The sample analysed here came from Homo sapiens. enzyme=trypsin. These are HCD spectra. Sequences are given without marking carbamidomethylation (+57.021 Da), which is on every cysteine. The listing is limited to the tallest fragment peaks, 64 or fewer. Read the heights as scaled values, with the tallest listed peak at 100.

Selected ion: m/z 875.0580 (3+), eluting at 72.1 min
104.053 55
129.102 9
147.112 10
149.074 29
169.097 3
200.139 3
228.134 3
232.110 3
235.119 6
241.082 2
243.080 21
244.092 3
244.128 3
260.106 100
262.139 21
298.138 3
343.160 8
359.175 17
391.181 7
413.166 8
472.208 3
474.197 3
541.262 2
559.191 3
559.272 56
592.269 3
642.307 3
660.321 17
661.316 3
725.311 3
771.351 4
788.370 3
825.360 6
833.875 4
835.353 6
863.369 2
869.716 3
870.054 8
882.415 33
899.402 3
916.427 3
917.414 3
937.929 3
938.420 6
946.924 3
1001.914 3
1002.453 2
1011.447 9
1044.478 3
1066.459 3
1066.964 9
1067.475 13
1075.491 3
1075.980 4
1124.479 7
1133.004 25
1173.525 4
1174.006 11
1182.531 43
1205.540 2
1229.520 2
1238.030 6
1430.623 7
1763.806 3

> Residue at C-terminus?
It is lysine (K).

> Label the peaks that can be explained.
y1 147.112
y2 262.139
y3 391.181
y5 559.272
y6 660.321
y7 788.370
y8 916.427
y9 1044.478
y12 1430.623
y14^2 833.875
y15 1763.806
y15^2 882.415
y16^2 946.924
y17^2 1011.447
y18^2 1075.491
y19^2 1133.004
y20^2 1182.531
b2 260.106
b3 359.175
b4 474.197
y1-18 129.102
y2-18 244.128
y5-18 541.262
y6-18 642.307
y7-17 771.351
y8-17 899.402
y14-17^2 825.360
y16-18^2 937.929
y16-17^2 938.420
y17-18^2 1002.453
y18-18^2 1066.459
y18-17^2 1066.964
y19-17^2 1124.479
y20-18^2 1173.525
y20-17^2 1174.006
y21-17^2 1238.030
b2-17 243.080
a2 232.110
internal PA 169.097
internal QV-28 200.139
internal QV 228.134
internal PH 235.119
internal DQ 244.092
internal PAE 298.138
internal QVD 343.160
internal PAEN[+0.9840] 413.166
internal PHVEE 592.269
imm. M 104.053
y18-17^2 iso1 1067.475

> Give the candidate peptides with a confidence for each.
1) MQVDQEEPHVEEQQQQTPAEN[+0.9840]K (confident, 99%)

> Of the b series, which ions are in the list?
b2, b3 and b4.

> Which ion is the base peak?
Assignment for m/z 260.106: b2, i.e. the first 2 residues (MQ), charge 1+.